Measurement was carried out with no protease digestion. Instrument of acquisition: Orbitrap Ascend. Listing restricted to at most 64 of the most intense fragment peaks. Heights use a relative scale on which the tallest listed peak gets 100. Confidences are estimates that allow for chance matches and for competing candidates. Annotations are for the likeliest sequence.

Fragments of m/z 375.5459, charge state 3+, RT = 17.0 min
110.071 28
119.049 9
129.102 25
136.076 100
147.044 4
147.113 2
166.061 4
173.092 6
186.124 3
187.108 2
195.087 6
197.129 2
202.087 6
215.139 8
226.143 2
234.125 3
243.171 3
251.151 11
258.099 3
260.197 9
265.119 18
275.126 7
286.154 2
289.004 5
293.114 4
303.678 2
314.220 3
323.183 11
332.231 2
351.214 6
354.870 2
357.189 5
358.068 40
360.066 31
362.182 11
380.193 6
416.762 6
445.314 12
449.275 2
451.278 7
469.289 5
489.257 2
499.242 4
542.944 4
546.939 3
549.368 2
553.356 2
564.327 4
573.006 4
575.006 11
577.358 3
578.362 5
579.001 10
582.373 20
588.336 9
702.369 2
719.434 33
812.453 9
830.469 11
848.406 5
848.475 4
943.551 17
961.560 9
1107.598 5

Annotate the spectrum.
{"y2 +KI": 260.197, "y4 +GK": 445.314, "y5 +H": 582.373, "y6 +H": 719.434, "y7^2 +I": 416.762, "y8 +E": 961.560, "b2 +YE": 293.114, "y2-NH3": 243.171, "y8-H2O": 943.551, "b7-NH3": 848.406, "a2": 265.119, "int GK": 186.124, "int HG": 195.087, "int IH": 251.151, "int HH": 275.126, "int GKK": 314.220, "int HGK": 323.183, "int EIH-H2O": 362.182, "int EIH": 380.193, "int HGKK": 451.278, "immonium H": 110.071, "immonium Y": 136.076}

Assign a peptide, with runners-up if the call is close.
YEIHHGKKI [very strong, 99%]

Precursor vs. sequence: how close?
From the calculated m/z, 375.5452, an error of +1.8 ppm follows.

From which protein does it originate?
DnaJ homolog subfamily C member 10 (DNAJC10, Q8IXB1), residues 431 to 439.

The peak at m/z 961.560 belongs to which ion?
Assignment for m/z 961.560: y8, i.e. the last 8 residues (EIHHGKKI), charge 1+.